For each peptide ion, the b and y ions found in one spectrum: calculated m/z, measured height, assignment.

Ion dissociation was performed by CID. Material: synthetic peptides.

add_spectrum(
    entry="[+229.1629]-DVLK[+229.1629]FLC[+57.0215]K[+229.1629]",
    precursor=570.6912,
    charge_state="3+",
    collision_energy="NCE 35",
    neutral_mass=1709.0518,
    data=[
    (188.64, 30, "y1^2"),
    (345.20, 410, "b1"),
    (376.28, 240, "y1"),
    (444.27, 350, "b2"),
    (457.81, 440, "b4^2"),
    (531.34, 700, "b5^2"),
    (536.31, 580, "y2"),
    (557.35, 190, "b3"),
    (577.36, 180, "y5^2"),
    (587.88, 490, "b6^2"),
    (633.90, 470, "y6^2"),
    (649.39, 300, "y3"),
    (667.90, 240, "b7^2"),
    (683.44, 1000, "y7^2"),
    (796.46, 350, "y4"),
    (914.61, 40, "b4"),
    (1061.68, 20, "b5"),
    (1174.76, 50, "b6")
]
)

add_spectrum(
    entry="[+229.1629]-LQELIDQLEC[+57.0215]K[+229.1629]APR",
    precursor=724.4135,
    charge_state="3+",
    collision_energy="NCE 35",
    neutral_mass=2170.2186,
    data=[
    (272.17, 35, "y2"),
    (343.25, 140, "b1"),
    (350.74, 12, "y4^2"),
    (430.75, 326, "y5^2"),
    (471.31, 93, "b2"),
    (495.27, 35, "y6^2"),
    (551.82, 58, "y7^2"),
    (600.36, 233, "b3"),
    (615.84, 1000, "y8^2"),
    (673.36, 58, "y9^2"),
    (700.47, 35, "y4"),
    (713.44, 174, "b4"),
    (729.90, 47, "y10^2"),
    (786.44, 256, "y11^2"),
    (826.52, 151, "b5"),
    (850.96, 105, "y12^2"),
    (860.50, 70, "y5"),
    (914.99, 384, "y13^2"),
    (941.55, 814, "b6"),
    (950.53, 279, "b12^2"),
    (989.54, 70, "y6"),
    (999.06, 116, "b13^2"),
    (1069.61, 58, "b7"),
    (1102.62, 23, "y7"),
    (1182.69, 23, "b8"),
    (1230.68, 35, "y8"),
    (1311.74, 70, "b9"),
    (1345.71, 35, "y9"),
    (1458.79, 12, "y10")
]
)

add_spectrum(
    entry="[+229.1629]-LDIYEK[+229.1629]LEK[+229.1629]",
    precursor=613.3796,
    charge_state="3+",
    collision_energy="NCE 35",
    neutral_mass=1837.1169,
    data=[
    (343.25, 80, "b1"),
    (376.28, 210, "y1"),
    (458.28, 570, "b2"),
    (488.33, 430, "y4^2"),
    (505.32, 120, "y2"),
    (552.86, 180, "y5^2"),
    (571.37, 100, "b3"),
    (618.40, 80, "y3"),
    (634.39, 210, "y6^2"),
    (667.41, 120, "b7^2"),
    (690.93, 1000, "y7^2"),
    (731.93, 170, "b8^2"),
    (734.43, 70, "b4"),
    (748.44, 380, "y8^2"),
    (863.47, 170, "b5"),
    (975.66, 30, "y4"),
    (1104.70, 10, "y5")
]
)

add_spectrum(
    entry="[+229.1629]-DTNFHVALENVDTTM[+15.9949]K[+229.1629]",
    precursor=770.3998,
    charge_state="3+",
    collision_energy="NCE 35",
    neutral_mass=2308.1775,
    data=[
    (345.20, 10, "b1"),
    (376.28, 90, "y1"),
    (422.71, 320, "b5^2"),
    (472.25, 310, "b6^2"),
    (507.76, 500, "b7^2"),
    (523.31, 110, "y2"),
    (527.28, 20, "y7^2"),
    (560.29, 70, "b3"),
    (564.31, 180, "b8^2"),
    (624.36, 110, "y3"),
    (628.83, 480, "b9^2"),
    (648.34, 10, "y9^2"),
    (683.86, 10, "y10^2"),
    (685.85, 640, "b10^2"),
    (707.36, 190, "b4"),
    (725.41, 220, "y4"),
    (733.39, 20, "y11^2"),
    (735.38, 1000, "b11^2"),
    (792.90, 340, "b12^2"),
    (801.92, 10, "y12^2"),
    (840.43, 510, "y5"),
    (843.42, 150, "b13^2"),
    (844.42, 100, "b5"),
    (875.46, 80, "y13^2"),
    (893.94, 50, "b14^2"),
    (939.50, 110, "y6"),
    (943.48, 80, "b6"),
    (967.46, 120, "b15^2"),
    (1014.52, 40, "b7"),
    (1053.54, 200, "y7"),
    (1127.60, 30, "b8"),
    (1182.59, 120, "y8"),
    (1256.65, 20, "b9"),
    (1295.67, 40, "y9"),
    (1366.71, 70, "y10")
]
)

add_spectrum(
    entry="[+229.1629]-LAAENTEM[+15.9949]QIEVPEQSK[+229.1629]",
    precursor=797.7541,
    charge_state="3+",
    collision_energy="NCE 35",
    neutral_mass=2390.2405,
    data=[
    (343.25, 40, "b1"),
    (376.28, 130, "y1"),
    (409.23, 150, "y5^2"),
    (414.29, 30, "b2"),
    (458.77, 70, "y6^2"),
    (463.31, 80, "y2"),
    (485.33, 30, "b3"),
    (523.29, 30, "y7^2"),
    (579.83, 20, "y8^2"),
    (591.37, 70, "y3"),
    (614.37, 40, "b4"),
    (643.86, 10, "y9^2"),
    (717.38, 50, "y10^2"),
    (720.41, 70, "y4"),
    (728.41, 40, "b5"),
    (781.90, 70, "y11^2"),
    (817.46, 1000, "y5"),
    (829.46, 40, "b6"),
    (832.42, 10, "y12^2"),
    (889.45, 10, "y13^2"),
    (916.53, 140, "y6"),
    (958.50, 120, "b7"),
    (989.49, 10, "y15^2"),
    (1025.00, 10, "y16^2"),
    (1045.57, 150, "y7"),
    (1105.54, 80, "b8"),
    (1158.66, 20, "y8"),
    (1233.60, 90, "b9"),
    (1346.68, 30, "b10"),
    (1475.72, 20, "b11"),
    (1574.79, 100, "b12")
]
)

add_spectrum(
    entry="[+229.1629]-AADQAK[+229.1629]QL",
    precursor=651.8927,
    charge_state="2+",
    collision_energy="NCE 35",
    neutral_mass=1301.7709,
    data=[
    (301.21, 130, "b1"),
    (372.24, 100, "b2"),
    (466.27, 10, "y6^2"),
    (487.27, 950, "b3"),
    (501.79, 20, "y7^2"),
    (522.32, 340, "b6^2"),
    (586.35, 1000, "b7^2"),
    (615.33, 190, "b4"),
    (617.42, 130, "y3"),
    (686.37, 100, "b5"),
    (688.46, 100, "y4"),
    (816.51, 720, "y5"),
    (931.54, 130, "y6"),
    (1002.58, 170, "y7"),
    (1043.62, 20, "b6")
]
)

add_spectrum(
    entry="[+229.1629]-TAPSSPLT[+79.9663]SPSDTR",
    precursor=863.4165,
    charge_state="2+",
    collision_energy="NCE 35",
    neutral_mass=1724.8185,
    data=[
    (276.17, 420, "y2"),
    (331.22, 80, "b1"),
    (391.19, 10, "y3"),
    (402.26, 220, "b2"),
    (478.23, 20, "y4"),
    (499.31, 10, "b3"),
    (527.23, 10, "y9^2"),
    (570.75, 110, "y10^2"),
    (575.28, 420, "y5"),
    (586.34, 60, "b4"),
    (614.27, 60, "y11^2"),
    (662.31, 1000, "y6"),
    (662.79, 430, "y12^2"),
    (673.37, 230, "b5"),
    (698.31, 30, "y13^2"),
    (770.42, 100, "b6"),
    (843.32, 140, "y7"),
    (883.51, 70, "b7"),
    (956.41, 80, "y8"),
    (1053.46, 310, "y9"),
    (1064.52, 30, "b8"),
    (1140.49, 50, "y10"),
    (1151.55, 20, "b9"),
    (1227.53, 170, "y11"),
    (1248.61, 20, "b10"),
    (1324.58, 150, "y12"),
    (1335.64, 50, "b11"),
    (1395.62, 20, "y13"),
    (1450.67, 290, "b12"),
    (1551.71, 40, "b13")
]
)

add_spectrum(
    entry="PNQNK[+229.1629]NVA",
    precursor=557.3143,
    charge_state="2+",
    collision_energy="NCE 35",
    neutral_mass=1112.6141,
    data=[
    (212.10, 50, "b2"),
    (340.16, 70, "b3"),
    (406.23, 220, "b5^2"),
    (451.77, 30, "y6^2"),
    (454.20, 200, "b4"),
    (463.26, 200, "b6^2"),
    (508.79, 80, "y7^2"),
    (512.79, 1000, "b7^2"),
    (660.42, 50, "y4"),
    (774.47, 80, "y5"),
    (811.46, 50, "b5"),
    (902.53, 110, "y6")
]
)